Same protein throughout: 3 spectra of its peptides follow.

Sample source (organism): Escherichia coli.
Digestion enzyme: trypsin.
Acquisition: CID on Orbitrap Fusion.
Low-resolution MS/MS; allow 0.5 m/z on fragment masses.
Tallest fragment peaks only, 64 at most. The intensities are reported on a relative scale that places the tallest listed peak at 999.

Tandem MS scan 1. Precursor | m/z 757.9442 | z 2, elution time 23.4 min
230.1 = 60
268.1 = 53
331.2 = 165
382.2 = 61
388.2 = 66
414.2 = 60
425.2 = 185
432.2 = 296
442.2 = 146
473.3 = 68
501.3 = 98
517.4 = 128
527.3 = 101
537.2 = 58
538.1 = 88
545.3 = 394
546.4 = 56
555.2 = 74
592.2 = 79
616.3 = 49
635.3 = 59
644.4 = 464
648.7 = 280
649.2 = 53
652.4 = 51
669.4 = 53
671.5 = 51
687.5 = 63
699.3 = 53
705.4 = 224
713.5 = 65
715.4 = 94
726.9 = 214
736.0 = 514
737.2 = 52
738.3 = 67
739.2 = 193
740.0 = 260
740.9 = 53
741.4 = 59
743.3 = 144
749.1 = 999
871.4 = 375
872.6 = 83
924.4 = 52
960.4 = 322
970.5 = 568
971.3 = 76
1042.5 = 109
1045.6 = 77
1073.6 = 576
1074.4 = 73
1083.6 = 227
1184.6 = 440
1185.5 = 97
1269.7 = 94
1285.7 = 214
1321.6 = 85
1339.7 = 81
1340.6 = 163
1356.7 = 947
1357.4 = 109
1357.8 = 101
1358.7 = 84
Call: (tmt)-TTIVDSNLPVAR
Reliability: 99%
Next best: -
What each peak is:
331.2: b1+
414.2: b2-H2O+
425.2: y4-NH3+
432.2: b2+
442.2: y4+
517.4: a3+
527.3: b3-H2O+
545.3: b3+
546.4: b3+ iso1
555.2: y5+
616.3: a4+
644.4: b4+
652.4: y6-NH3+
669.4: y6+
738.3: y7-H2O+
741.4: b5-H2O+
749.1: prec-H2O++
871.4: y8+
872.6: y8+ iso1
960.4: b7+
970.5: y9+
971.3: y9+ iso1
1045.6: a8+
1073.6: b8+
1074.4: b8+ iso1
1083.6: y10+
1184.6: y11+
1185.5: y11+ iso1
1269.7: b10+
1340.6: b11+

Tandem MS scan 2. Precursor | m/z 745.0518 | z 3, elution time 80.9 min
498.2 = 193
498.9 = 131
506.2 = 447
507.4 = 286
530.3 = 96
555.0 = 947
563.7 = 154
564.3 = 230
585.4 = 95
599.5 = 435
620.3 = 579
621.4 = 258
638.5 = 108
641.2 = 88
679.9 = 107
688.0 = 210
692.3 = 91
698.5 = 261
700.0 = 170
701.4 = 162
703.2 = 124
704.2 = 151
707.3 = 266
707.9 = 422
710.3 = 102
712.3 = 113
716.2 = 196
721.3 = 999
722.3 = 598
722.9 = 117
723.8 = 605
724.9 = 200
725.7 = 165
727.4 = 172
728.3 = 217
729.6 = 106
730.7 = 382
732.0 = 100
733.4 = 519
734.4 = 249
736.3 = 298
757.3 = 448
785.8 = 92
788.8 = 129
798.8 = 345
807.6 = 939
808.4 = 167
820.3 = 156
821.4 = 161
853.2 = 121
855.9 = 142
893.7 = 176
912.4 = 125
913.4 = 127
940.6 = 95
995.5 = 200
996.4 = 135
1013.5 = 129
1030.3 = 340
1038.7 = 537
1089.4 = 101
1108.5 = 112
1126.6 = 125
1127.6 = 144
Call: (tmt)-YLGGYETIADTVTNPAYR
Reliability: 99%
Next best: -
What each peak is:
506.2: y4+
599.5: b9++
620.3: b4+ or y5+
707.3: b11++
721.3: y6+
722.3: y6+ iso1
757.3: b12++
807.6: b13++ or y14++
820.3: y7+
995.5: b7-H2O+
996.4: b7-H2O+ iso1
1013.5: b7+
1030.3: b17++
1108.5: b8-H2O+
1126.6: b8+

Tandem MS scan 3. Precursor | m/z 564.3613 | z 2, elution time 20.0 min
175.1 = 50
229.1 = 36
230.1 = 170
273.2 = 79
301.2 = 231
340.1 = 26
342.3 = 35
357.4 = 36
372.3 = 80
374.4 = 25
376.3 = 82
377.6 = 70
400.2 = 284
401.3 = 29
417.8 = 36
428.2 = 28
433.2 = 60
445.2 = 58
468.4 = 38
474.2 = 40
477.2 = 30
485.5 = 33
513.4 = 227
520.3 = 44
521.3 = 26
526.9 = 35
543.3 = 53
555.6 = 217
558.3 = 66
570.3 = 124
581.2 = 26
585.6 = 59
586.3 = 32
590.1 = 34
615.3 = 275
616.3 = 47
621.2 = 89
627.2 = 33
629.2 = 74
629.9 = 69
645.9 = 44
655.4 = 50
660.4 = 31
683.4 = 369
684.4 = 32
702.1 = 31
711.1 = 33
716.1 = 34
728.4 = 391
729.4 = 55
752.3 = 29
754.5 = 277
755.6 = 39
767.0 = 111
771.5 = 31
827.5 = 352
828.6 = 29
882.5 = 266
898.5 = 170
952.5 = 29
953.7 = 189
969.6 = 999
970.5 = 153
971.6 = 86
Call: (tmt)-AVLGLAQAR
Reliability: 99%
Next best: -
What each peak is:
175.1: y1+
229.1: y2-NH3+
273.2: a1+
301.2: b1+
372.3: a2+
400.2: b2+
401.3: b2+ iso1
428.2: y4-NH3+
445.2: y4+
513.4: b3+
555.6: prec-H2O++
558.3: y5+
570.3: b4+
615.3: y6+
616.3: y6+ iso1
655.4: a5+
683.4: b5+
684.4: b5+ iso1
728.4: y7+
729.4: y7+ iso1
754.5: b6+
755.6: b6+ iso1
827.5: y8+
828.6: y8+ iso1
882.5: b7+
953.7: b8+

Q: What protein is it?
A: D-mannonate oxidoreductase (uxuB, P39160).

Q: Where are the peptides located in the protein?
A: TTIVDSNLPVAR (2-13), AVLGLAQAR (198-206), YLGGYETIADTVTNPAYR (307-324).

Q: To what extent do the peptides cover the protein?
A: Covered residues: 39/486 (8%).